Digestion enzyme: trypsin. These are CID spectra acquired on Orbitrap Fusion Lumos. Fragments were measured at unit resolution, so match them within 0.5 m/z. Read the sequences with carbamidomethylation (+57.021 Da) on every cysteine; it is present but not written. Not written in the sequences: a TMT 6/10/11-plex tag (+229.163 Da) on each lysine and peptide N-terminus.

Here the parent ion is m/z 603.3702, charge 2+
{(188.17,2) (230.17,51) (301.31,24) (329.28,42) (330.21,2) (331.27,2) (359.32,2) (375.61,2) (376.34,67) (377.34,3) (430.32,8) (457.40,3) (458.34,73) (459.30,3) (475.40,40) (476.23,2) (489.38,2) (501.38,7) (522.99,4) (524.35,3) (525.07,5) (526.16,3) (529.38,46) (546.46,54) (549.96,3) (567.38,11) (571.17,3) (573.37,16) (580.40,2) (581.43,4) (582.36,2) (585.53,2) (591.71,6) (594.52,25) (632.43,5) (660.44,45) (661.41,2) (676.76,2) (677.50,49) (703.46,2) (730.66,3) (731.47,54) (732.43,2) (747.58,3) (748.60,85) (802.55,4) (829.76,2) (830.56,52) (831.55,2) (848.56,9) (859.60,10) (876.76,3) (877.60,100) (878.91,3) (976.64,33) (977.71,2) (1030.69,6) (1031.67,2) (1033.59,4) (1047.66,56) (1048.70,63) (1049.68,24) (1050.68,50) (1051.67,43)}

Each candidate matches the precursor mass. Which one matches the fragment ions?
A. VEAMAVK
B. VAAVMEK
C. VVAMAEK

A
Looking at matched b and y ions, we get 12 for A, 4 for B and 4 for C.

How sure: 0.99
Ions assigned: [(376.34, "y1"), (475.40, "y2"), (546.46, "y3"), (677.50, "y4"), (748.60, "y5"), (877.60, "y6"), (329.28, "b1"), (458.34, "b2"), (529.38, "b3"), (660.44, "b4"), (731.47, "b5"), (830.56, "b6"), (359.32, "y1-NH3"), (457.40, "y2-H2O"), (859.60, "y6-H2O"), (301.31, "a1"), (430.32, "a2"), (501.38, "a3"), (632.43, "a4"), (703.46, "a5"), (802.55, "a6"), (594.52, "precursor-H2O(2+)"), (377.34, "y1+i"), (459.30, "b2+i"), (476.23, "y2+i"), (661.41, "b4+i"), (732.43, "b5+i"), (831.55, "b6+i")]